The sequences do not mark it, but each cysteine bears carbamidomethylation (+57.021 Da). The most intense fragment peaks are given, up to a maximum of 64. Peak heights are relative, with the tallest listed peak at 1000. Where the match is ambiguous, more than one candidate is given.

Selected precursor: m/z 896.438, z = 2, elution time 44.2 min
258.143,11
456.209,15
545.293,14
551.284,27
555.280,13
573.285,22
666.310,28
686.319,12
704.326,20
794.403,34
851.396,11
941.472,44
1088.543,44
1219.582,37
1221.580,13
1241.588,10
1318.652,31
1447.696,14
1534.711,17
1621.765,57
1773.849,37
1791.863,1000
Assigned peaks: 551.284 (y4), 666.310 (y5 +D), 794.403 (y6 +K), 941.472 (y7 +F), 1088.543 (y8 +F), 1219.582 (y9 +M), 1318.652 (y10 +V), 1447.696 (y11 +E), 1534.711 (y12 +S), 1621.765 (y13 +S), 258.143 (b3 +GLS), 573.285 (b6 +SEV), 704.326 (b7 +M), 851.396 (b8 +F), 1241.588 (b11 +FKD), 456.209 (b5-18), 555.280 (b6-18), 686.319 (b7-18), 545.293 (a6), 1791.863 (parent)
Putative IDs:
#1 GLSSEVMFFKDFQEK (99%)
Chemical formula: C82H122N18O25S | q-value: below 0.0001 | Order taken from the database: G1-L2, F12-K15

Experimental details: Sample source (organism): Flavobacterium johnsoniae. The proteins were cleaved with trypsin. Spectra from timsTOF Pro.